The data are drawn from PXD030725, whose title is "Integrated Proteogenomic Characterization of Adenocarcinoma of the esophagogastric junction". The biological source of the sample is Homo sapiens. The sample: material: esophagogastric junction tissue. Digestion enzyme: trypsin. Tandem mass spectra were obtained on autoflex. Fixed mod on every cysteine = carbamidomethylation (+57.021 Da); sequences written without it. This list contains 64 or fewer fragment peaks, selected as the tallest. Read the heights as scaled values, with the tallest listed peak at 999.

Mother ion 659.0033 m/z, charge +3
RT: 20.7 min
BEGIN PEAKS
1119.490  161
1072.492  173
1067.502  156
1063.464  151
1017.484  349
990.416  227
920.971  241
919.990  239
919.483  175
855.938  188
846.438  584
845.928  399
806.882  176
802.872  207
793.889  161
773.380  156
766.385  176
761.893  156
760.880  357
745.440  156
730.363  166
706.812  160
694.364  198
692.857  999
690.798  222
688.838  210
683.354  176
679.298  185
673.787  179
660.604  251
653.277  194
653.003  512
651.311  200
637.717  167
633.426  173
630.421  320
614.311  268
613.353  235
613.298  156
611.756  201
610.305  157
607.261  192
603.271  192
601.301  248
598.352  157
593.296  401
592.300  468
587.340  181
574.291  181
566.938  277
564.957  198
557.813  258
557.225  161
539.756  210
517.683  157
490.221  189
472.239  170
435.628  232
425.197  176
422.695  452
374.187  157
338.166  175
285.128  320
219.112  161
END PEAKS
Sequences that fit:
* HFAVHHDEEKDVITGLK (0.70)
Measured neutral mass: 1973.988 Da
Fragment ions:
ion	m/z
b3-18	338.17
b7^2	422.70
internal EKDV	472.24
y10-17^2	557.81
b5-18	574.29
b5	592.30
b10-17^2	607.26
y6	630.42
precursor-18^3	653.00
y12-18^2	683.35
y7	745.44
y13^2	760.88
y15^2	845.93
y16^2	919.48
y16^2+i	919.99